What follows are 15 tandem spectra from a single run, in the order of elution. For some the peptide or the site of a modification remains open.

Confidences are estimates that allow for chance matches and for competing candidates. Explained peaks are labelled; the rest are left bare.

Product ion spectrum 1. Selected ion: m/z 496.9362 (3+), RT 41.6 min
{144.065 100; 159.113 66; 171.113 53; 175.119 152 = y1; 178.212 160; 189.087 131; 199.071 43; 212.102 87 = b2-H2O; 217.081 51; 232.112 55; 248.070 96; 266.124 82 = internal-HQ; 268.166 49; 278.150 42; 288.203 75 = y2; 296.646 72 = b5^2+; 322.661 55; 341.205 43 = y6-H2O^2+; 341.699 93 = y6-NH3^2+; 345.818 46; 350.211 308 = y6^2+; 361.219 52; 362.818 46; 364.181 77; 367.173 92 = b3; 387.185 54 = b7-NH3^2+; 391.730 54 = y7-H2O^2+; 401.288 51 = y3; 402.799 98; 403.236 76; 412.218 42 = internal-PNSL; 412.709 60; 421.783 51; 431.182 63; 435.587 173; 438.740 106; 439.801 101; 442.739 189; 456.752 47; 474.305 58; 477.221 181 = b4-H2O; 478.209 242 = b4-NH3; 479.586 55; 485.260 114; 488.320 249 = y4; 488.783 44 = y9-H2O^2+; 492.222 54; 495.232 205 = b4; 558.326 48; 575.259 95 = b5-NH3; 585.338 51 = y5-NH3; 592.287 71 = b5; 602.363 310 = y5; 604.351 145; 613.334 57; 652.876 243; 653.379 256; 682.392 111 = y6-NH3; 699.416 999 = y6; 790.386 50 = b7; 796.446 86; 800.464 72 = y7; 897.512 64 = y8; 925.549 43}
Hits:
1) QTHQPPTPNSLIR (prob. 75%)

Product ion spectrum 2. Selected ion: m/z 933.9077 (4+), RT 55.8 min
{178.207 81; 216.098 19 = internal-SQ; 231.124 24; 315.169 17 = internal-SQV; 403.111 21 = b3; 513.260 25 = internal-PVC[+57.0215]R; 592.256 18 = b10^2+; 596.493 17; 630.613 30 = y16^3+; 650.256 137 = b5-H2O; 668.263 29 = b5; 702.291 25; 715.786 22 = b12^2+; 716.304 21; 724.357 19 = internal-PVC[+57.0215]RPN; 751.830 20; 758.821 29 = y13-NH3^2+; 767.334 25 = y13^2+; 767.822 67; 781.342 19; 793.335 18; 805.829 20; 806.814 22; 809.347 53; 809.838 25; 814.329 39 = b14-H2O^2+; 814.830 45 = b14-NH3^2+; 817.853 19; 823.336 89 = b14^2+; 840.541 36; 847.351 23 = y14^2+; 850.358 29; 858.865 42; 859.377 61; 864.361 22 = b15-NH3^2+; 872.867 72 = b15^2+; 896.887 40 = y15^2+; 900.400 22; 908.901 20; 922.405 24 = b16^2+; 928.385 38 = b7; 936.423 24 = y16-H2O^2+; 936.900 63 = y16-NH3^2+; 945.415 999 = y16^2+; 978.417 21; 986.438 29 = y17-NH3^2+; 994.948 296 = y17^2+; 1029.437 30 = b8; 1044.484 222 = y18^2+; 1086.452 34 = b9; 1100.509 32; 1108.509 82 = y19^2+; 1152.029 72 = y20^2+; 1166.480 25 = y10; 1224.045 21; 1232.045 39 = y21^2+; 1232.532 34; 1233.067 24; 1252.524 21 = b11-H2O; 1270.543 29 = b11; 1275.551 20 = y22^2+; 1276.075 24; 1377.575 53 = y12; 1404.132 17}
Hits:
1) C[+39.9949]VC[+57.0215]KHPYTGPSC[+57.0215]SQVVPVC[+57.0215]RPNPC[+57.0215]QNSGTC[+57.0215]SR (prob. 70%)

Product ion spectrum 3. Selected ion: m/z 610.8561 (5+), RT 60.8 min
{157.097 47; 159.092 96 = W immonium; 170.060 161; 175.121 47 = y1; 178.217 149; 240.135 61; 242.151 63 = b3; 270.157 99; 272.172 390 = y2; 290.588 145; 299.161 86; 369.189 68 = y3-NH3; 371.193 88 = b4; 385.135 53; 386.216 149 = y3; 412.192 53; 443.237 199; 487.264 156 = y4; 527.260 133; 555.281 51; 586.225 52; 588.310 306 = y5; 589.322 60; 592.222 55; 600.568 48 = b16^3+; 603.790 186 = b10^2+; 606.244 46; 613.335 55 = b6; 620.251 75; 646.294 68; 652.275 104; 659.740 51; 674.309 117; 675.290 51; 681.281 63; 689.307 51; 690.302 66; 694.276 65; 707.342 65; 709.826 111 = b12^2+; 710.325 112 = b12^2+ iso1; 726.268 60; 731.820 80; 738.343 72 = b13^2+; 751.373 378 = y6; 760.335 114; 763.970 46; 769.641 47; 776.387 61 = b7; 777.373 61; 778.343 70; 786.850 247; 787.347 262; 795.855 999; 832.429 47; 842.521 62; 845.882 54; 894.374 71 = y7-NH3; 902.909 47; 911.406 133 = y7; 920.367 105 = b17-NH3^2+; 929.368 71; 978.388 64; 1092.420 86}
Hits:
1) AGLEKNYC[+57.0215]RNPDGDVGGPWC[+57.0215]YTTNPR + an iron(III) ion in place of three protons (+52.911 Da) (site open) (prob. 90%)
Protein match: Plasminogen (PLG, P12545); Protein positions: 524-549; Taxon: Macaca mulatta

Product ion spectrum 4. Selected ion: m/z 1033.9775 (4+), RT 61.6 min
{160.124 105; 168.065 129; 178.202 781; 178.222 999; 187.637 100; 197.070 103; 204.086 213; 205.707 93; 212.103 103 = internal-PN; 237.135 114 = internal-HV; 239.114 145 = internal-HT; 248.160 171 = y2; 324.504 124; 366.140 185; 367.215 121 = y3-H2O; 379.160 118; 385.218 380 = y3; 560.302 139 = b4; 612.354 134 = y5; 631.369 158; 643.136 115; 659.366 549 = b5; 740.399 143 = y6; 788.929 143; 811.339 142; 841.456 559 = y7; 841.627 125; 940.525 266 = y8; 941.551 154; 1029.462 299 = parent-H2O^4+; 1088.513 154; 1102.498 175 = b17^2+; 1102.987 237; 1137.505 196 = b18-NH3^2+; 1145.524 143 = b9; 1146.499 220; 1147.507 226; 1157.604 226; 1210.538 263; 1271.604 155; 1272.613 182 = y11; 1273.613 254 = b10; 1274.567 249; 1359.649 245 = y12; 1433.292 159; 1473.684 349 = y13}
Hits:
1) KFFHVPNC[+57.0215]DKHEVC[+57.0215]EEFSQQLNSN[+0.9840]GC[+57.0215]VTQQVHTK (prob. 75%)
2) KFFHVPNC[+57.0215]DKHEVC[+57.0215]EEFSQQLNSNGC[+57.0215]VTQQVHTK isolated at M+1 (prob. 5%)

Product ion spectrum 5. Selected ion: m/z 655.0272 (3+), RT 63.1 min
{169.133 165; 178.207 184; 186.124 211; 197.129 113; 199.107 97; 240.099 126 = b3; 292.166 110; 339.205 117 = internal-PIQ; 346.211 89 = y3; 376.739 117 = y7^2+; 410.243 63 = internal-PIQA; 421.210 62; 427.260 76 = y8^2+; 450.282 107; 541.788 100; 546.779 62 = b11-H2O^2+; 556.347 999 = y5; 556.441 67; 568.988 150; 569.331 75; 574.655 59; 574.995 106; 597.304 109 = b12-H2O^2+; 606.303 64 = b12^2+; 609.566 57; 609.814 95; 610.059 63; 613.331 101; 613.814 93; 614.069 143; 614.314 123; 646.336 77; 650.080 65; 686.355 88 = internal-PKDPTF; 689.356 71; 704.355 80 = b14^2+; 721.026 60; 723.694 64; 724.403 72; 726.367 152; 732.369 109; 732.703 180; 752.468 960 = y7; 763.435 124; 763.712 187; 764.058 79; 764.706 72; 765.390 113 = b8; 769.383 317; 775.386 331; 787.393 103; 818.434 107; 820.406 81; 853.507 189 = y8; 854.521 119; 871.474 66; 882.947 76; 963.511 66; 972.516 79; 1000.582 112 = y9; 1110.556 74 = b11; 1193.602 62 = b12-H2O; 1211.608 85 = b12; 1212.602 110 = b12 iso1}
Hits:
1) AN[-17.0265]AGKPKDPTFTPVPIQAK (prob. 35%)

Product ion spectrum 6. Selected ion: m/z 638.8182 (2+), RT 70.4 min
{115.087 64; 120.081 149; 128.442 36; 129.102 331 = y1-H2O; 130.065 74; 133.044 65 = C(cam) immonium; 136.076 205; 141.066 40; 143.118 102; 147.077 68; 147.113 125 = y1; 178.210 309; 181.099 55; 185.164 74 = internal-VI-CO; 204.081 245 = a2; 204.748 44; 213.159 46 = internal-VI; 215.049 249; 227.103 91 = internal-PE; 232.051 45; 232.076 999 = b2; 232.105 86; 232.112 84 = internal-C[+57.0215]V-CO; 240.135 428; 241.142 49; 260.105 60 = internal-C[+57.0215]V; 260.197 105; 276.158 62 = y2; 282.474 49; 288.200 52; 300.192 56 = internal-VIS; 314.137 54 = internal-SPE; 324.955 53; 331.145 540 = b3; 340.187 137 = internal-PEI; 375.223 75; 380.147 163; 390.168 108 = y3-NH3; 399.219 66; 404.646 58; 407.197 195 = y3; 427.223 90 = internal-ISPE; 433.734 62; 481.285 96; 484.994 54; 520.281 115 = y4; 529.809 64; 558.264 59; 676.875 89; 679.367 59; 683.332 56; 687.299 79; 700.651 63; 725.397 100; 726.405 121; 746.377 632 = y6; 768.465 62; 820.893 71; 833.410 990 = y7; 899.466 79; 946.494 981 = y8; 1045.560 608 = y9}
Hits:
1) AC[+57.0215]VISPEIMEK (prob. 99%)
Elemental formula: C54H93N13O18S2; Calculated mass: 1275.6203 Da; Share of listed intensity explained: 64%; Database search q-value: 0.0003; Order not fixed by the main ion series: A1-C2, P6-E7

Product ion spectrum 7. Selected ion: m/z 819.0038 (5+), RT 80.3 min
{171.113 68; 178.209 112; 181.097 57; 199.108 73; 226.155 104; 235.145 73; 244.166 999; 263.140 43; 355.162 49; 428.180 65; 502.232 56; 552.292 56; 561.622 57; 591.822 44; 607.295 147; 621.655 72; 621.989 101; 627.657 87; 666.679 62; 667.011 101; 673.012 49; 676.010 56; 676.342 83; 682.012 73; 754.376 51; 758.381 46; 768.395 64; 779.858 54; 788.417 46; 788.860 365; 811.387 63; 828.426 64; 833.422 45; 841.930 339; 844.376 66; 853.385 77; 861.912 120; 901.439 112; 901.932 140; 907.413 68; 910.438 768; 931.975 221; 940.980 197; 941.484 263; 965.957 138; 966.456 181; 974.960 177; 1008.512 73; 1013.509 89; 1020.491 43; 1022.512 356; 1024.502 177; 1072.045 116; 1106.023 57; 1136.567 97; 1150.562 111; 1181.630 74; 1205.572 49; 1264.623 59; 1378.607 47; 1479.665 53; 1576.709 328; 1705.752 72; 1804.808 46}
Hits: no confident match

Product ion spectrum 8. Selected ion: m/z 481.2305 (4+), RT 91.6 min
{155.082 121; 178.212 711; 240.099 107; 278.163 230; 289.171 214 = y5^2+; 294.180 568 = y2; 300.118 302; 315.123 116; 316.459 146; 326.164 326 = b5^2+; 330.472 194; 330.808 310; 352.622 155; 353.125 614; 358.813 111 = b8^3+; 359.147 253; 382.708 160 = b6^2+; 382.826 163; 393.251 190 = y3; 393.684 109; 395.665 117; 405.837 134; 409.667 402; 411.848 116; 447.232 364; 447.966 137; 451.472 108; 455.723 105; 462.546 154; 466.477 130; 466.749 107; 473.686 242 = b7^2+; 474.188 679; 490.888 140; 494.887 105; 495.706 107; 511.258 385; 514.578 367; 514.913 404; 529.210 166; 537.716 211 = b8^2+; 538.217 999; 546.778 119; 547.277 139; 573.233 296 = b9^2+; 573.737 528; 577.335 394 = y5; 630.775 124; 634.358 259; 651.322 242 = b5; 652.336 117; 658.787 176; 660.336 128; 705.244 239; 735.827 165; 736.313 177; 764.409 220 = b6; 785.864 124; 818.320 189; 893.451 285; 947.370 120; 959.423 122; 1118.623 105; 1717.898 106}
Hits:
1) HRLEDIEQALSPSVFK, carrying an iron(III) ion in place of three protons (+52.911 Da) at an undetermined site (prob. 90%)

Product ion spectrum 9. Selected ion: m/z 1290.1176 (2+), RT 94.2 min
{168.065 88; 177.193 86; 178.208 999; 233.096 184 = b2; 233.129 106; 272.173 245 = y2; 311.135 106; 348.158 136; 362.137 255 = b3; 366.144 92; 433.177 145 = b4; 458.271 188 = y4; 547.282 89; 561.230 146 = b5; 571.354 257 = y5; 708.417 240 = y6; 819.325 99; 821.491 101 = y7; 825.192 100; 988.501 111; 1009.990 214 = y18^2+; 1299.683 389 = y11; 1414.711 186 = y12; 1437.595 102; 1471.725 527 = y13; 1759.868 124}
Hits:
1) TMEAQPYSTVGN[+0.9840]SNNYLHLSVPR (prob. 95%)
Elemental formula: C111H171N31O38S; Calculated mass: 2578.2122 Da; Share of listed intensity explained: 58%; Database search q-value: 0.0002; Order not fixed by the main ion series: T1-M2, P6-V10, S13-Y16, S20-V21, P22-R23

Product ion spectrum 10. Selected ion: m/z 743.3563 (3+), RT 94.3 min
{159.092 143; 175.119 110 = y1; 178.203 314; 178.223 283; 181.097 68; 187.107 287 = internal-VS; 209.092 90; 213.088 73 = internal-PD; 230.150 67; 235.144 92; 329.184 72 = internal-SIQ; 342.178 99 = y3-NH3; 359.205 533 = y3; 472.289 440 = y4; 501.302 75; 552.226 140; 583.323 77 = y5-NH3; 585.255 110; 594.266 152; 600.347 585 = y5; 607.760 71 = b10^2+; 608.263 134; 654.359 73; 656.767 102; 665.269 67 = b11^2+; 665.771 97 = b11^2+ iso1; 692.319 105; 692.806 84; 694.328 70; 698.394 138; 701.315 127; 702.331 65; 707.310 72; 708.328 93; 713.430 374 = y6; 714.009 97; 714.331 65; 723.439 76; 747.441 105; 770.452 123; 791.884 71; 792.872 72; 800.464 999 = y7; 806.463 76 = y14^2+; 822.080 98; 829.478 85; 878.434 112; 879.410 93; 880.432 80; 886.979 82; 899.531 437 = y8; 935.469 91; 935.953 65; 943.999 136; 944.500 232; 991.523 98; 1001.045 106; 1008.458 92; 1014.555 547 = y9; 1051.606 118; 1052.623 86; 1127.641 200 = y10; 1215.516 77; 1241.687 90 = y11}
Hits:
1) DVPDHKELNLDVSIQLPSR plus an iron(III) ion in place of three protons (+52.911 Da), site not determined (prob. 45%)
2) DVPDHKELNLDVSLQLPSR with an iron(III) ion in place of three protons (+52.911 Da); the site is not settled (prob. 45%)

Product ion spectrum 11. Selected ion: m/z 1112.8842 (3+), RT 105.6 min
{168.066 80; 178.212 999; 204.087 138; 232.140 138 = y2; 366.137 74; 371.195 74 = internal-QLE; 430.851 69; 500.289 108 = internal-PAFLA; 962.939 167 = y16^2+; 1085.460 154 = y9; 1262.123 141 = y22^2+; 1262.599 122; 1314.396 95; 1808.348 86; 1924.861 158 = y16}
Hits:
1) VSVQLEASPAFLAVPVEKEQEPHC[+57.0215]IC[+57.0215]AN[+0.9840]GR (prob. 60%)

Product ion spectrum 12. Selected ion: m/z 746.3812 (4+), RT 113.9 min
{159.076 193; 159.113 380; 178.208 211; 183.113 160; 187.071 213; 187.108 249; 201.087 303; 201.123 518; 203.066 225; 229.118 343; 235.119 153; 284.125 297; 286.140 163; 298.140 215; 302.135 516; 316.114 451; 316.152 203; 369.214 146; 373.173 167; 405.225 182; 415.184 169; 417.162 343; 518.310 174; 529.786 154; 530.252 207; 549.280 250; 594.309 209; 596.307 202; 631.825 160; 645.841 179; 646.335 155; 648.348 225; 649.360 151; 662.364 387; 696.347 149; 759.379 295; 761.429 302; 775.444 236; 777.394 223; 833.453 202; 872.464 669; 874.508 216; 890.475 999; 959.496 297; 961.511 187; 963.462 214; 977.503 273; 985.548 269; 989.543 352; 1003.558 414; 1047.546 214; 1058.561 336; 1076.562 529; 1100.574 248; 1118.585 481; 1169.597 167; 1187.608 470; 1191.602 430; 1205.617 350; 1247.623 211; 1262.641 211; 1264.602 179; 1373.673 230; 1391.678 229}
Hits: unassigned

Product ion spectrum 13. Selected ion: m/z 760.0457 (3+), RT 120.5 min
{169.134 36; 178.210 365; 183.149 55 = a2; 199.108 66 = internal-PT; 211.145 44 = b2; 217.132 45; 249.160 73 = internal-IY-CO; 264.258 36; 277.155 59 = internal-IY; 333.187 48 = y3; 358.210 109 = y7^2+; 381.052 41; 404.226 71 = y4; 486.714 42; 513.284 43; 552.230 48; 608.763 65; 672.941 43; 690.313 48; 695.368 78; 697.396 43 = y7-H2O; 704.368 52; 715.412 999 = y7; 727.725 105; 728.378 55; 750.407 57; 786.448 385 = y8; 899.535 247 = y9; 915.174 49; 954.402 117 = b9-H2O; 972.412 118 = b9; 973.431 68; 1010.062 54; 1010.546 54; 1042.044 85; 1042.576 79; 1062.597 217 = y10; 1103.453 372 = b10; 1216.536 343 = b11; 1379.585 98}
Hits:
1) LPQ[+0.9840]GC[+57.0215]GEQTMIYLAPTLAASR (prob. 50%)
2) LPQGC[+57.0215]GEQ[+0.9840]TMIYLAPTLAASR (prob. 35%)

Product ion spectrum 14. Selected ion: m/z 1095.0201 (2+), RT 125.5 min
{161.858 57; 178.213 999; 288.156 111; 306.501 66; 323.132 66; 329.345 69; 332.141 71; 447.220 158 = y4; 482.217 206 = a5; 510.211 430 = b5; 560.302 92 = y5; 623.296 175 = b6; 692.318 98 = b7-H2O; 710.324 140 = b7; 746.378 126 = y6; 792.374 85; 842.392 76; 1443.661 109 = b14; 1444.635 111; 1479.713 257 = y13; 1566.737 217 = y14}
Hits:
1) [-18.0106]-EGFGHLSPTGTTEFWLGNEK (prob. 35%)

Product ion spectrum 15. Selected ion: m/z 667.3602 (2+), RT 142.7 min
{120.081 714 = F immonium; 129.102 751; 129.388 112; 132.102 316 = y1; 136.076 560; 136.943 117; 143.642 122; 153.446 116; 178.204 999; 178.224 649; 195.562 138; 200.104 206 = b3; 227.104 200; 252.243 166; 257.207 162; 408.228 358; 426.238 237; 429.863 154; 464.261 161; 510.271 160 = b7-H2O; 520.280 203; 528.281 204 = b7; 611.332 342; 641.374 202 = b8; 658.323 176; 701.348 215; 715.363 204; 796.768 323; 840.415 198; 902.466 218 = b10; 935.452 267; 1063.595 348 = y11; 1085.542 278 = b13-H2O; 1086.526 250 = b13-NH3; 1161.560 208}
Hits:
1) AGAAGSLLNFGSGVL (prob. 90%)
Elemental formula: C59H96N16O19; Calculated mass: 1332.7038 Da; Share of listed intensity explained: 29%; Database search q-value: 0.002; Protein match: Inter-alpha-trypsin inhibitor heavy chain 4 (ITIH4, F7GAG4); Protein positions: 666-680; Taxon: Macaca mulatta; Order not fixed by the main ion series: A1-A3, G5-L7, N9-F10, G11-V14

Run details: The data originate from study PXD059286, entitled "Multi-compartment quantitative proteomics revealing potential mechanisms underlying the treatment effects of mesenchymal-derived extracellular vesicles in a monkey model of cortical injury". Organism of origin: Macaca mulatta. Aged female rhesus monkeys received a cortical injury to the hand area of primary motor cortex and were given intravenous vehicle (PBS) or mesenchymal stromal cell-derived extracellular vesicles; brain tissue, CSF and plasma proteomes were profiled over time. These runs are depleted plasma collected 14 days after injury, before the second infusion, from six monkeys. The sample: material: depleted plasma; health: cortical injury of primary motor cortex; time: 14 days after injury (before second infusion). Enzyme: trypsin. Mass spectrometer: Orbitrap Fusion Lumos. Fragmentation method: HCD.